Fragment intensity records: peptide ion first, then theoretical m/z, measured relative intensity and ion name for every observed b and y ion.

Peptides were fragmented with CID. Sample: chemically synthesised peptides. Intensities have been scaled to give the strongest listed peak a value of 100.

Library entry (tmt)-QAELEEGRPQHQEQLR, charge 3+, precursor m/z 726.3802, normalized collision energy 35
288.20	1.0 (y_2)
358.23	11.0 (b_1)
405.71	3.0 (y_6 2+)
416.26	13.0 (y_3)
429.27	5.0 (b_2)
518.27	11.0 (y_8 2+)
545.30	10.0 (y_4)
558.31	27.0 (b_3)
571.80	37.0 (b_8 2+)
596.32	2.0 (y_9 2+)
620.33	2.0 (b_9 2+)
624.83	100.0 (y_10 2+)
671.39	13.0 (b_4)
673.36	7.0 (y_5)
684.36	16.0 (b_10 2+)
689.35	56.0 (y_11 2+)
752.89	16.0 (b_11 2+)
753.87	6.0 (y_12 2+)
800.44	34.0 (b_5)
810.42	48.0 (y_6)
816.92	11.0 (b_12 2+)
874.94	10.0 (y_14 2+)
881.44	34.0 (b_13 2+)
910.46	33.0 (y_15 2+)
929.48	42.0 (b_6)
938.48	3.0 (y_7)
945.47	23.0 (b_14 2+)
986.50	4.0 (b_7)
1002.01	19.0 (b_15 2+)
1035.53	35.0 (y_8)
1142.60	2.0 (b_8)
1248.66	1.0 (y_10)

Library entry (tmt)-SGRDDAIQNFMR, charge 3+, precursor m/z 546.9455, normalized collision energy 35
175.12	7.0 (y_1)
265.67	5.0 (b_3 2+)
306.16	2.0 (y_2)
317.20	1.0 (b_1)
323.18	22.0 (b_4 2+)
374.22	4.0 (b_2)
380.69	100.0 (b_5 2+)
404.71	3.0 (y_6 2+)
416.21	9.0 (b_6 2+)
453.23	4.0 (y_3)
472.75	10.0 (b_7 2+)
497.74	2.0 (y_8 2+)
530.32	43.0 (b_3)
536.78	15.0 (b_8 2+)
567.27	9.0 (y_4)
593.80	32.0 (b_9 2+)
633.31	2.0 (y_10 2+)
645.35	5.0 (b_4)
661.82	4.0 (y_11 2+)
667.34	41.0 (b_10 2+)
695.33	18.0 (y_5)
732.86	20.0 (b_11 2+)
760.38	1.0 (b_5)
808.41	8.0 (y_6)
879.45	49.0 (y_7)
944.50	1.0 (b_7)
994.48	4.0 (y_8)

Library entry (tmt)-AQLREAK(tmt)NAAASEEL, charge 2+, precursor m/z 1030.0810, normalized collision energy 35
429.27	3.0 (b_2)
542.35	3.0 (b_3)
628.40	8.0 (b_7 2+)
685.42	17.0 (b_8 2+)
698.45	7.0 (b_4)
720.94	22.0 (b_9 2+)
756.46	52.0 (b_10 2+)
759.41	2.0 (y_12 2+)
791.98	45.0 (b_11 2+)
815.95	1.0 (y_13 2+)
827.49	11.0 (b_5)
835.49	26.0 (b_12 2+)
879.98	3.0 (y_14 2+)
898.53	7.0 (b_6)
900.01	51.0 (b_13 2+)
964.53	100.0 (b_14 2+)
1161.63	4.0 (y_9)
1232.67	9.0 (y_10)
1255.79	5.0 (b_7)
1361.71	3.0 (y_11)
1369.83	3.0 (b_8)
1440.87	2.0 (b_9)
1511.91	3.0 (b_10)
1517.81	1.0 (y_12)
1582.94	2.0 (b_11)
1630.90	1.0 (y_13)
1758.95	1.0 (y_14)

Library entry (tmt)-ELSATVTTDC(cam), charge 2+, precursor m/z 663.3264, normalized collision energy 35
294.08	18.5 (y_2)
359.21	5.6 (b_1)
395.12	18.5 (y_3)
472.30	5.6 (b_2)
496.17	74.1 (y_4)
559.33	7.4 (b_3)
595.24	14.8 (y_5)
630.37	18.5 (b_4)
696.29	5.6 (y_6)
731.41	14.8 (b_5)
767.32	7.4 (y_7)
830.48	100.0 (b_6)
854.36	1.9 (y_8)
931.53	25.9 (b_7)
1032.58	25.9 (b_8)
1147.60	24.1 (b_9)

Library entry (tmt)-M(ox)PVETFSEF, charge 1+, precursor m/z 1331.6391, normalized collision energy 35
377.21	6.0 (b_1)
474.26	1.0 (b_2)
573.33	10.0 (b_3)
630.28	3.0 (y_5)
702.37	27.0 (b_4)
759.32	3.0 (y_6)
803.42	21.0 (b_5)
858.39	12.0 (y_7)
950.49	41.0 (b_6)
955.44	68.0 (y_8)
1037.52	24.0 (b_7)
1166.56	100.0 (b_8)

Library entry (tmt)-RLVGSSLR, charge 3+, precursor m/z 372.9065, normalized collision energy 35
175.12	58.5 (y_1)
193.64	26.8 (b_1 2+)
231.64	2.4 (y_4 2+)
250.18	7.3 (b_2 2+)
288.20	9.8 (y_2)
299.72	4.9 (b_3 2+)
328.23	7.3 (b_4 2+)
366.22	2.4 (y_7 2+)
375.24	2.4 (y_3)
386.27	4.9 (b_1)
415.26	85.4 (b_6 2+)
462.27	31.7 (y_4)
471.80	100.0 (b_7 2+)
519.29	92.7 (y_5)
618.36	12.2 (y_6)
731.44	7.3 (y_7)
829.51	9.8 (b_6)

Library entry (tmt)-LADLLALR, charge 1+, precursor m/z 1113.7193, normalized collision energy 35
343.25	2.0 (b_1)
359.24	1.0 (y_3)
414.29	2.0 (b_2)
472.32	2.0 (y_4)
529.32	33.0 (b_3)
585.41	100.0 (y_5)
642.40	27.0 (b_4)
700.44	7.0 (y_6)
755.49	45.0 (b_5)
771.47	2.0 (y_7)
826.52	78.0 (b_6)
939.61	64.0 (b_7)

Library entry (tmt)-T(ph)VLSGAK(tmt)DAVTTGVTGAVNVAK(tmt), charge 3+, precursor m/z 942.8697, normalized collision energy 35
376.28	40.0 (y_1)
411.18	12.0 (b_1)
444.28	1.0 (y_7 2+)
447.31	54.0 (y_2)
494.80	3.0 (y_8 2+)
510.25	4.0 (b_2)
544.34	4.0 (y_9 2+)
546.38	22.0 (y_3)
572.85	4.0 (y_10 2+)
598.35	9.0 (b_7 2+)
623.34	15.0 (b_3)
655.86	34.0 (b_8 2+)
660.42	75.0 (y_4)
673.90	3.0 (y_12 2+)
691.38	41.0 (b_9 2+)
710.37	2.0 (b_4)
723.43	3.0 (y_13 2+)
740.91	40.0 (b_10 2+)
758.95	8.0 (y_14 2+)
759.49	56.0 (y_5)
767.39	5.0 (b_5)
791.44	6.0 (b_11 2+)
816.46	6.0 (y_15 2+)
830.53	33.0 (y_6)
838.43	7.0 (b_6)
841.96	7.0 (b_12 2+)
870.47	54.0 (b_13 2+)
887.55	80.0 (y_7)
920.01	59.0 (b_14 2+)
970.53	18.0 (b_15 2+)
988.60	100.0 (y_8)
995.09	17.0 (y_16 2+)
999.04	14.0 (b_16 2+)
1030.61	7.0 (y_17 2+)
1034.56	41.0 (b_17 2+)
1059.12	20.0 (y_18 2+)
1084.09	78.0 (b_18 2+)
1087.67	20.0 (y_9)
1102.64	51.0 (y_19 2+)
1141.11	46.0 (b_19 2+)
1144.69	42.0 (y_10)
1159.18	25.0 (y_20 2+)
1190.65	67.0 (b_20 2+)
1195.69	4.0 (b_7)
1208.71	74.0 (y_21 2+)
1226.17	33.0 (b_21 2+)
1245.74	25.0 (y_11)
1310.71	9.0 (b_8)
1346.78	34.0 (y_12)
1381.75	3.0 (b_9)
1445.85	8.0 (y_13)
1480.82	6.0 (b_10)
1516.89	27.0 (y_14)
1631.92	3.0 (y_15)
1839.00	2.0 (b_14)

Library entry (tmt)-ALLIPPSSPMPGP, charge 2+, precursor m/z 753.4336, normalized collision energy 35
270.14	37.0 (y_3)
498.24	11.0 (y_5)
527.38	3.0 (b_3)
585.27	6.0 (y_6)
640.46	100.0 (b_4)
737.51	2.0 (b_5)
866.41	89.0 (y_9)
921.60	6.0 (b_7)
979.49	2.0 (y_10)
1008.63	20.0 (b_8)
1236.72	76.0 (b_10)

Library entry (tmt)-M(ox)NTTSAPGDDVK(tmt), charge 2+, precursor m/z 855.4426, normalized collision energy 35
376.28	22.2 (y_1)
475.34	100.0 (y_2)
590.37	66.7 (y_3)
780.38	22.2 (b_5)
859.47	11.1 (y_6)
930.51	11.1 (y_7)
1017.54	11.1 (y_8)
1120.51	44.4 (b_9)
1235.54	55.6 (b_10)
1334.61	11.1 (b_11)

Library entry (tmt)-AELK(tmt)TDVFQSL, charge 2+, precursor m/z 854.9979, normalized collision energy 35
301.21	2.0 (b_1)
430.25	8.0 (b_2)
501.32	3.0 (b_5 2+)
543.33	3.0 (b_3)
558.84	100.0 (b_6 2+)
608.37	28.0 (b_7 2+)
681.91	36.0 (b_8 2+)
745.93	91.0 (b_9 2+)
789.45	39.0 (b_10 2+)
900.59	5.0 (b_4)
1001.64	2.0 (b_5)
1116.67	12.0 (b_6)
1166.66	5.0 (y_8)
1215.73	9.0 (b_7)
1279.75	8.0 (y_9)
1362.80	8.0 (b_8)
1408.79	4.0 (y_10)